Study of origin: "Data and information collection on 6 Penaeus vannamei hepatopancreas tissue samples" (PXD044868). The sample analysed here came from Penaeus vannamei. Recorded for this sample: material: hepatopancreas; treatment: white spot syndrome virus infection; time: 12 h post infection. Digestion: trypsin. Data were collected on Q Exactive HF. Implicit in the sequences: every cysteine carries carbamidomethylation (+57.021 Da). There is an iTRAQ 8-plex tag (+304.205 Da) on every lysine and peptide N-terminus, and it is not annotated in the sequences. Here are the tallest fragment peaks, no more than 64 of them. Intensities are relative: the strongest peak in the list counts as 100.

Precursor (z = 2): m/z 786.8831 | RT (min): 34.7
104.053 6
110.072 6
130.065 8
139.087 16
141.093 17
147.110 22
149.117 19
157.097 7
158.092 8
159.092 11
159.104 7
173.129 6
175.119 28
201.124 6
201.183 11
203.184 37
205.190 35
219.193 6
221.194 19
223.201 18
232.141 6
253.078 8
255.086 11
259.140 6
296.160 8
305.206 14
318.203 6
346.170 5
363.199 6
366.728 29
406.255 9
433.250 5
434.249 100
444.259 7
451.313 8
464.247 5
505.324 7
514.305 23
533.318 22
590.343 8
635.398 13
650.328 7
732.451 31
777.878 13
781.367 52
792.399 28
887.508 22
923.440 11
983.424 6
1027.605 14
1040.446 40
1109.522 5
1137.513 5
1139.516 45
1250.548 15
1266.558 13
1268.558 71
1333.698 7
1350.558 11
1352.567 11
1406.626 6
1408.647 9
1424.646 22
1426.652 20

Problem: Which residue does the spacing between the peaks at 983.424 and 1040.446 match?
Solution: The peaks are 57.022 apart, matching glycine (G) with residue mass 57.021.

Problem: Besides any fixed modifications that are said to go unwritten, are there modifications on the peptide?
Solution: No.

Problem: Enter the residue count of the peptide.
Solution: It has 11 residues.

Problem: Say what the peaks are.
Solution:
175.119 → y1
363.199 → y3
464.247 → y4
650.328 → y5
781.367 → y6
983.424 → y8
1040.446 → y9
1139.516 → y10
434.249 → b1
533.318 → b2
590.343 → b3
792.399 → b5
923.440 → b6
1109.522 → b7
158.092 → y1-NH3
259.140 → y2-NH3
346.170 → y3-NH3
406.255 → a1
505.324 → a2
777.878 → parent-H2O^2
157.097 → internal VG
104.053 → imm. M
159.092 → imm. W

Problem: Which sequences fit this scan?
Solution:
- EVGSDMWTSTR | 99%

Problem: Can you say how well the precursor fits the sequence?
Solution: Taking 786.8851 as the calculated m/z, the error equals -2.6 ppm.

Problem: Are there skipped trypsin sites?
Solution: It has none.